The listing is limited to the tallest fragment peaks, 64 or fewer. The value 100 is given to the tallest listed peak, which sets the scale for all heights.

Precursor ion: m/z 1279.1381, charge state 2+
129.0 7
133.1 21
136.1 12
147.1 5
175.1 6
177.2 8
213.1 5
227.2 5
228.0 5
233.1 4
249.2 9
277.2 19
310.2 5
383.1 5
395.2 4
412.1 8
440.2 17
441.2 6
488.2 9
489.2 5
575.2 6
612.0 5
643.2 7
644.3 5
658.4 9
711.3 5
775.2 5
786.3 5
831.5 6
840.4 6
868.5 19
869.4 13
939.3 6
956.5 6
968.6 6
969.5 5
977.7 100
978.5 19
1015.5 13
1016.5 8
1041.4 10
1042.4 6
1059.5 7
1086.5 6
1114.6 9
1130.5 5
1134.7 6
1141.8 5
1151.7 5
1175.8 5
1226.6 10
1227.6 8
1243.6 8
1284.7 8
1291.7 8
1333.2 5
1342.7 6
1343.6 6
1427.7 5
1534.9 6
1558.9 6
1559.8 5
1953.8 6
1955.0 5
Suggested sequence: LYYYPPDSN(+0.98)TVEVFPIGIGQAGR
P(correct): 85%
Not ruled out: LYYYPPDSNTVEVFPIGIGQAGR as its M+1 isotope (prob. 5%)
The 1 Da shift has two readings: isotope or deamidation.
Modifications: deamidation on N9
Precursor mass error: +3.1 ppm
Share of listed intensity explained: 56%
Cleavages seen: 12 of 22
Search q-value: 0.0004
Measured neutral mass: 2556.262 Da
Ions assigned, taking the likeliest candidate: 175.1 (y1 +R); 488.2 (y5); 658.4 (y7 +GI); 868.5 (y9 +PI); 1015.5 (y10 +F); 1114.6 (y11 +V); 1243.6 (y12 +E); 1342.7 (y13 +V); 1558.9 (y15 +N(+0.98)T); 977.7 (y19^2); 1059.5 (y20^2 +Y); 277.2 (b2 +LY); 440.2 (b3 +Y); 1226.6 (y12-NH3); 249.2 (a2); 412.1 (a3); 575.2 (a4); 1086.5 (a9); 136.1 (imm. Y); 441.2 (b3 iso1); 869.4 (y9 iso1); 1016.5 (y10 iso1); 1227.6 (y12-NH3 iso1); 1559.8 (y15 iso1)

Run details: Digestion was done with trypsin. Instrument: Orbitrap Fusion, HCD. MS2 resolution: low (0.5 m/z tolerance).